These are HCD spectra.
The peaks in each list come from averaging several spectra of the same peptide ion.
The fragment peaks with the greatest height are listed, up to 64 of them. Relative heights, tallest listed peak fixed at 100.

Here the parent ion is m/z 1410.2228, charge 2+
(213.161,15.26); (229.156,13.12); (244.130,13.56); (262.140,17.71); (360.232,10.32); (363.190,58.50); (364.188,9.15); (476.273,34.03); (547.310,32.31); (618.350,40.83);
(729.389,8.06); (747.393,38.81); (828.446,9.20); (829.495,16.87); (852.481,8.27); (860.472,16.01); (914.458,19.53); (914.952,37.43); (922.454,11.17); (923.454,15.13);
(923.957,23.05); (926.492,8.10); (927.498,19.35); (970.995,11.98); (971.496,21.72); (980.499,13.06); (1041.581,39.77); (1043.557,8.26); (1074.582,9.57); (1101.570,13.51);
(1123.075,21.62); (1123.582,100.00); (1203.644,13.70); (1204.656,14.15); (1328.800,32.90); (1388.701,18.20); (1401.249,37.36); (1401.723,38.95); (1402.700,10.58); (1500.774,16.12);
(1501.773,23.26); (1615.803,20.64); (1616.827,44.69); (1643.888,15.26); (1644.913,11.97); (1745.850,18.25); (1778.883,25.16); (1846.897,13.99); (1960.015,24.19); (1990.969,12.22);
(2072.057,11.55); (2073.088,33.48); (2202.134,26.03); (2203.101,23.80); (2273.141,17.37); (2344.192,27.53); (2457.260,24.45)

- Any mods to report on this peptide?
  Yes. Reportable: deamidation on N12.

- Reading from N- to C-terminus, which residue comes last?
  That is lysine (K).

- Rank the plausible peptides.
  IVFVDVRPDTMN[Deamidated]IDETLIEAAITDK (confident)

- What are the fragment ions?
  1123.582 y20++, 363.190 y3, 1616.827 b14, 618.350 y6, 1041.581 b9, 1401.723 prec-NH3++, 747.393 y7, 914.952 b16-H2O++, 1401.249 prec-H2O++, 476.273 y4, 2073.088 b18, 547.310 y5, 2344.192 b21, 2202.134 b19, 1778.883 y16, 2457.260 b22, 1960.015 b17, 1501.773 b13, 923.957 b16++, 971.496 b17-H2O++, 1745.850 b15, 1388.701 b12, 262.140 y2, 2273.141 b20, 829.495 b7, 860.472 y8, 213.161 b2, 1204.656 y11 isotope, 1846.897 b16, 1203.644 y11, 244.130 y2-H2O, 1101.570 b19++, 980.499 b17++, 1990.969 y18, 360.232 b3, 364.188 y3 isotope, 729.389 y7-H2O

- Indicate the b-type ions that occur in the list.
  b2, b3, b7, b9, b12, b13, b14, b15, b16, b17, b18, b19, b20, b21 and b22.

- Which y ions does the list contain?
  y2, y3, y4, y5, y6, y7, y8, y11, y16, y18 and y20.

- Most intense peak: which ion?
  The annotation at m/z 1123.582 is y20++, which stands for the last 20 residues (VRPDTMNIDETLIEAAITDK), charge 2+.

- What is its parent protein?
  dTDP-4-amino-4,6-dideoxygalactose transaminase (wecE, P27833), residues 95 to 119.